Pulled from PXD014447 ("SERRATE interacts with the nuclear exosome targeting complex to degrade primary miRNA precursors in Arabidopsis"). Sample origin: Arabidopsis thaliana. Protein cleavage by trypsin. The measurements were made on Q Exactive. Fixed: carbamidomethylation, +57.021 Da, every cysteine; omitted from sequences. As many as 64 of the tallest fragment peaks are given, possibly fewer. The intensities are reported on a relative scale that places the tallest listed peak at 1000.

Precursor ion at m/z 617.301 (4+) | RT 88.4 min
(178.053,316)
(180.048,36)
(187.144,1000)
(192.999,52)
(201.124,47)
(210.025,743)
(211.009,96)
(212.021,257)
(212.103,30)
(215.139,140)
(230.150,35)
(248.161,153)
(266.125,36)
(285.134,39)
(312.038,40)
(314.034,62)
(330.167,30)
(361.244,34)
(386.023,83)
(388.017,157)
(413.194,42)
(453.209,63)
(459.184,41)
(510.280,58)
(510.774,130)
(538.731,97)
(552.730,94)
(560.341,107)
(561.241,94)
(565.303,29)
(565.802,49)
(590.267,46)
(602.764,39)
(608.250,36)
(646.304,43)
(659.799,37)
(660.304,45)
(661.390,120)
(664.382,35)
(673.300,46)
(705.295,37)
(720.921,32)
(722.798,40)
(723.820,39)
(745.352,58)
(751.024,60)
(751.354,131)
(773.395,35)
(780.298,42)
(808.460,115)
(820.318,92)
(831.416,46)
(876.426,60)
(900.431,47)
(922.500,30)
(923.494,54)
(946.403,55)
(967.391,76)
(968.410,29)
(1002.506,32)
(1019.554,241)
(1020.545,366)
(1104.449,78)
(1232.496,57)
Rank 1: TLDTVHHDDFHQPNFTGAAITK selected as M+1 [favoured]; TLDTVHHDDFHQPN(+0.98)FTGAAITK [outside chance]
Measured neutral mass: 2465.175 Da (M+1 peak)
Ions assigned, assuming the first:
ion	m/z
a2	187.144
b2	215.139
y2-H2O	230.150
y2	248.161
b3	330.167
y3	361.244
internal FHQ	413.194
internal DTVH	453.209
y10++	510.280
y6	560.341
y11-H2O++	565.303
y11-NH3++	565.802
b11++	659.799
b11++ 13C	660.304
y7	661.390
b12++	723.820
y20+++	751.024
y20+++ 13C	751.354
y8	808.460
y9	922.500
y10	1019.554